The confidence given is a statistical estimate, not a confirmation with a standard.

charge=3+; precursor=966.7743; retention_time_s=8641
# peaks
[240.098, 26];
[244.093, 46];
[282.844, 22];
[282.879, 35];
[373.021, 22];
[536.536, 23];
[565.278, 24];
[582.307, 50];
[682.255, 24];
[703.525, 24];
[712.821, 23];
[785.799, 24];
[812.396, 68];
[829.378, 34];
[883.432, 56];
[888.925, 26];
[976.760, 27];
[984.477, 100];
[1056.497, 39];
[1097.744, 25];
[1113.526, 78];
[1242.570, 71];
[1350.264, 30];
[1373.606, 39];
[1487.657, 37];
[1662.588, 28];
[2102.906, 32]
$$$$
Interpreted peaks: 244.093: int(DQ); 565.278: b5; 582.307: y4; 812.396: y6; 883.432: y7; 984.477: y8; 1113.526: y9; 1242.570: y10; 1373.606: y11; 1487.657: y12
Likeliest peptide: VGFFNQQYADQLNMEETATEYLMR [0.90]
Elemental formula: C127H188N32O42S2
Theoretical neutral mass: 2897.3000 Da
Precursor mass error: +0.4 ppm
Intensity explained: 55%
Cleavages seen: 9 of 23
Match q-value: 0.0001

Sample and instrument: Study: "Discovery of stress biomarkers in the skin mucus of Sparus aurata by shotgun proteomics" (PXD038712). Sampled organism(s): Sparus aurata. Sample conditions: material: skin mucus; treatment: hypoxia. The proteins had been digested by trypsin. The experiment used Q Exactive as its mass spectrometer.